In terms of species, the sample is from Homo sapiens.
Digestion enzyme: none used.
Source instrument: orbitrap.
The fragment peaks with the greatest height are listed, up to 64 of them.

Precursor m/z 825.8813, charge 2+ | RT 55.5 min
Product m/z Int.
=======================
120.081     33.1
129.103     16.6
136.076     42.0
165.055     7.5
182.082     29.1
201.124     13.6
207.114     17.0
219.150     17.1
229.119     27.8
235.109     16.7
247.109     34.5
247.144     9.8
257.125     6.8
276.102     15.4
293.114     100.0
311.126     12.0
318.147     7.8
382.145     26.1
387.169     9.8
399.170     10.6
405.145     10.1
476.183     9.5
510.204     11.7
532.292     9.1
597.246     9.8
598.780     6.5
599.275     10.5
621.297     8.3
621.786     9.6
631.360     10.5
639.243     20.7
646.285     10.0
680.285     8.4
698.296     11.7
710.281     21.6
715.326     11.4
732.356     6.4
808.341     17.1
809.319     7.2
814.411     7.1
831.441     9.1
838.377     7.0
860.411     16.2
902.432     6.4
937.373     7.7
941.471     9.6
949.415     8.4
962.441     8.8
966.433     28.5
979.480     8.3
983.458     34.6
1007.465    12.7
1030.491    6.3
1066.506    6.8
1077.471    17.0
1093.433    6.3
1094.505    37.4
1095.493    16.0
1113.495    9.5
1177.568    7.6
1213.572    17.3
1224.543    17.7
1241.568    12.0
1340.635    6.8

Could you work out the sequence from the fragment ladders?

The precursor, m/z 825.8813 with charge state 2+, has neutral mass 1649.748 Da.

Beginning at water plus a proton (19.018), read the y ions from the C-terminus:
y1 182.082: +163.064 = Y
y2 311.126: +129.044 = E
y? 941.471: +630.345 = residues not identified by this step
Between the last y ion and the whole peptide (MH+): 709.28 = residues not identified by this step

b-ion ladder, read starting at the N-terminus, from a single proton (1.007):
b2 235.109: +234.102 = maybe A + Y, or F + S, or H + P; order not shown
b3 382.145: +147.036 = M(+15.99)
b4 510.204: +128.059 = Q
b5 639.243: +129.039 = E
b6 710.281: +71.038 = A
b7 838.377: +128.096 = K
b8 966.433: +128.056 = Q
b9 1094.505: +128.072 = Q
b10 1241.568: +147.063 = F
b11 1340.635: +99.067 = V
MH+ minus water minus the last b ion: 292.11 = maybe E + Y; order not shown

These singly charged ions give only part of the sequence: <gap 234.102>M[+15.9949]QEAKQQFVEY.

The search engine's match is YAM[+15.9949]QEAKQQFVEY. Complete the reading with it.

Gap 234.102 -> YA (234.100)
Calculated mass 1649.740 Da; observed 1649.748 Da.

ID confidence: confident, 99%
Marked peaks: 120.081 (imm F); 136.076 (imm Y); 182.082 (y1); 201.124 (VE-CO internal); 207.114 (a2); 219.150 (FV-CO internal); 229.119 (VE internal); 235.109 (b2); 247.144 (FV internal); 257.125 (QQ internal); 276.102 (M[+15.9949]Q internal); 293.114 (y2-H2O); 311.126 (y2); 318.147 (b3-CH4SO); 382.145 (b3); 405.145 (M[+15.9949]QE internal); 476.183 (AM[+15.9949]QE internal); 510.204 (b4); 532.292 (KQQF internal); 639.243 (b5); 646.285 (b6-CH4SO); 710.281 (b6); 838.377 (b7); 941.471 (y7); 949.415 (b8-NH3); 966.433 (b8); 1066.506 (a9); 1077.471 (b9-NH3); 1094.505 (b9); 1177.568 (b10-CH4SO); 1213.572 (a10); 1224.543 (b10-NH3); 1241.568 (b10); 1340.635 (b11)